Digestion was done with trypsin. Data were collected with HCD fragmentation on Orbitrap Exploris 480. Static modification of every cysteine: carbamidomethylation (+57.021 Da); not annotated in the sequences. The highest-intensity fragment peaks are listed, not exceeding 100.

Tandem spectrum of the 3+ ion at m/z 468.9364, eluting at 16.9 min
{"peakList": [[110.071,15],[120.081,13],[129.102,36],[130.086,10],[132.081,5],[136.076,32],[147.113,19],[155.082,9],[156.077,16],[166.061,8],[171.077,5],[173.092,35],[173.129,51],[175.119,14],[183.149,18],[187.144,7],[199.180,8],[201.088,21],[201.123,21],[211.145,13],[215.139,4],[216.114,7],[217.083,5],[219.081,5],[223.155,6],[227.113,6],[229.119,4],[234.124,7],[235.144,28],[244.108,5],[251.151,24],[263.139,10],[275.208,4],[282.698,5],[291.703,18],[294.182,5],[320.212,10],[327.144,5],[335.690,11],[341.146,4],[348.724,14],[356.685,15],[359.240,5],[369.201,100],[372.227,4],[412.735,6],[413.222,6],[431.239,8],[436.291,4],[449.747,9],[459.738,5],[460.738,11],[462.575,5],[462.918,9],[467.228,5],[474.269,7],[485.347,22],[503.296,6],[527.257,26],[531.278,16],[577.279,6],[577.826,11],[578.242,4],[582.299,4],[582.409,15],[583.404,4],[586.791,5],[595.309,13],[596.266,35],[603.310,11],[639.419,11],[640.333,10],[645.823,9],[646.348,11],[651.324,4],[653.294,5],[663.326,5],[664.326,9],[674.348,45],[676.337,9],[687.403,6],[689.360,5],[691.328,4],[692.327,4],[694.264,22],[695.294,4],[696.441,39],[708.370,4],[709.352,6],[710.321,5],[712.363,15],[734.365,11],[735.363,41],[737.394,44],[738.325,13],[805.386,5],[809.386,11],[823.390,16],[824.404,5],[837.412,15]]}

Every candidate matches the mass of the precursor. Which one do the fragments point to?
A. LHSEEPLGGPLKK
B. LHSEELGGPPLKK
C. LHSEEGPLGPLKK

(B)
Matched b and y ions stand at 8 for A, 15 for B and 10 for C.

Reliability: good, 90%
Annotation: 147.113 y(1), 275.208 y(2), 485.347 y(4), 291.703 y(5)++, 639.419 y(6), 320.212 y(6)++, 696.441 y(7), 348.724 y(7)++, 577.826 y(11)++, 646.348 y(12)++, 431.239 y(12)+++, 251.151 b(2), 467.228 b(4), 596.266 b(5), 709.352 b(6), 823.390 b(8), 129.102 y(1)-H2O, 130.086 y(1)-NH3, 805.386 b(8)-H2O, 223.155 a(2), 436.291 int. PPLK, 110.071 immonium H